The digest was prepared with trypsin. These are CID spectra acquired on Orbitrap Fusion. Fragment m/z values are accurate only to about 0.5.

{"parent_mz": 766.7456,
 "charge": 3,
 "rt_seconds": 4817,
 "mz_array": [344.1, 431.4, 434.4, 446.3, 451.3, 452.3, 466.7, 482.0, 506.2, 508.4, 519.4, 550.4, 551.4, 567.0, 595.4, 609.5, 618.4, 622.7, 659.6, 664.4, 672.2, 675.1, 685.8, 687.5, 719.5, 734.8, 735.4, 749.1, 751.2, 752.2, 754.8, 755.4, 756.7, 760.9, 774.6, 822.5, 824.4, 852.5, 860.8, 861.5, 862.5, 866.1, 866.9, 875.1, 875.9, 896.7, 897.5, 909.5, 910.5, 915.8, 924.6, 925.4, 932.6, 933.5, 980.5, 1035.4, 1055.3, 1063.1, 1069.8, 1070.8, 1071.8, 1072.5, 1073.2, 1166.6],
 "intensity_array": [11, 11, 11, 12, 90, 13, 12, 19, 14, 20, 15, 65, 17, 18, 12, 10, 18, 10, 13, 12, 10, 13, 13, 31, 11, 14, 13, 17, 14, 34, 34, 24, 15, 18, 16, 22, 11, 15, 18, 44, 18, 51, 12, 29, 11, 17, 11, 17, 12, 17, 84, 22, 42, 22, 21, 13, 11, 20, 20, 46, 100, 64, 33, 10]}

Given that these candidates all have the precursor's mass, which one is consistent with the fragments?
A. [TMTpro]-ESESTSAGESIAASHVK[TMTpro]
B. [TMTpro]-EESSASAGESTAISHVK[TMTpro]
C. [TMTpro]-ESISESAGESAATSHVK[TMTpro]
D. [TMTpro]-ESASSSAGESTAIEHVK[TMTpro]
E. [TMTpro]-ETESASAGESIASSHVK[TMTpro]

E fits best. Matched b and y ion counts: 10 for A, 9 for B, 10 for C, 10 for D and 20 for E.

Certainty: firm
Fragment annotation: 451.3 is y_1+ +K[TMTpro], 550.4 is y_2+ +V, 687.5 is y_3+ +H, 861.5 is y_5+ +SS, 431.4 is y_5++, 932.6 is y_6+ +A, 567.0 is y_8++ +SI, 664.4 is b_3+ +[TMTpro]-ETE, 822.5 is b_5+ +SA, 909.5 is b_6+ +S, 980.5 is b_7+ +A, 519.4 is b_8++ +G, 1166.6 is b_9+ +E, 719.5 is b_12++ +SIA, 875.1 is b_15++ +SSH, 924.6 is b_16++ +V, 618.4 is b_10-H2O++, 866.1 is b_15-H2O++, 774.6 is y_4+ or y_13++, 760.9 is precursor-H2O+++, 452.3 is y_1+ isotope, 551.4 is y_2+ isotope, 862.5 is y_5+ isotope, 910.5 is b_6+ isotope, 933.5 is y_6+ isotope